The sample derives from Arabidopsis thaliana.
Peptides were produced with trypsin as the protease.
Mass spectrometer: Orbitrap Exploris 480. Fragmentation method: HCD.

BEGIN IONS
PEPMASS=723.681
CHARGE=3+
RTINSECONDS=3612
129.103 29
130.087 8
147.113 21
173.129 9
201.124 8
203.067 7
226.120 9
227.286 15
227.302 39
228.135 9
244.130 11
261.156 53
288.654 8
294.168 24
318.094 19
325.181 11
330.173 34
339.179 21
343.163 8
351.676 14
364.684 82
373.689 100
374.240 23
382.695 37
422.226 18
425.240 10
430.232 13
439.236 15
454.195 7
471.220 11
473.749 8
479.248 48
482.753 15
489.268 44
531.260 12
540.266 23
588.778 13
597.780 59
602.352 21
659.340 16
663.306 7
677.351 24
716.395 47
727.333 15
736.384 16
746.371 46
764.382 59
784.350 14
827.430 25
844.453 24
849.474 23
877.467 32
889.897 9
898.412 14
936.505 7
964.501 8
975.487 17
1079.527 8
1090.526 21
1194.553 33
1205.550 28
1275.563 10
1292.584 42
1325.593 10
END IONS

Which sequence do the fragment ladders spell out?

Given a precursor m/z of 723.681 and a charge of 3+, the neutral mass equals 2168.021 Da.

y series, read from the C-terminus, beginning at water plus a proton (19.018):
y1 147.113: +128.095 = K
y2 261.156: +114.043 = N
y3 374.240: +113.084 = L/I
y4 489.268: +115.028 = D
y5 602.352: +113.084 = L/I
y6 716.395: +114.043 = N
y7 844.453: +128.058 = Q
y8 975.487: +131.034 = M
y9 1090.526: +115.039 = D
y10 1205.550: +115.024 = D
y11 1292.584: +87.034 = S
Whole peptide (MH+) minus the last y ion: 876.44 = an unresolved gap

b ions, from the N-terminus, starting at a proton (1.007):
b2 294.168: +293.161 = a gap consistent with H + R
b(n) 422.226: +128.058 = a gap consistent with Q, or A + G
b(n) 479.248: +57.022 = G
b(n) 677.351: +198.103 = a gap consistent with P + T
b(n) 764.382: +87.031 = S
b(n) 877.467: +113.085 = L/I
b(n) 964.501: +87.034 = S
b(n) 1079.527: +115.026 = D
b(n) 1194.553: +115.026 = D
b(n) 1325.593: +131.040 = M

Putting the steps together: (293.161 Da)(128.058 Da)G(198.103 Da)SLSDDMQNLDLNK. This is not a full sequence. Any L could be I.

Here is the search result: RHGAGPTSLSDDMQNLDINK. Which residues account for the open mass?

293.161 Da is RH, whose residues add up to 293.160.
128.058 Da is GA, whose residues add up to 128.059.
198.103 Da is PT, whose residues add up to 198.100.
Whole peptide: calculated 2168.028 Da, measured 2168.021.

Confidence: almost certain
Explained peaks: y1-H2O (129.103); y1-NH3 (130.087); y1 (147.113); int SL-CO (173.129); int SL (201.124); int SD (203.067); int AGP (226.120); int NL (228.135); y2-NH3 (244.130); y2 (261.156); b6^2 (288.654); b2 (294.168); int SDD (318.094); b7-H2O^2 (330.173); b7^2 (339.179); int NLD (343.163); b8-H2O^2 (373.689); y3 (374.240); b8^2 (382.695); b4 (422.226); b9-H2O^2 (430.232); b9^2 (439.236); int QNLD (471.220); b10-H2O^2 (473.749); b5 (479.248); b10^2 (482.753); y4 (489.268); b11-H2O^2 (531.260); b11^2 (540.266); b12-H2O^2 (588.778); b12^2 (597.780); y5 (602.352); b7-H2O (659.340); b13^2 (663.306); b7 (677.351); y6 (716.395); b14^2 (727.333); a8 (736.384); b8-H2O (746.371); b8 (764.382); b15^2 (784.350); y7-NH3 (827.430); y7 (844.453); a9 (849.474); b9 (877.467); b17-NH3^2 (889.897); b17^2 (898.412); a10 (936.505); b10 (964.501); y8 (975.487); b11 (1079.527); y9 (1090.526); b12 (1194.553); y10 (1205.550); y11-NH3 (1275.563); y11 (1292.584); b13 (1325.593)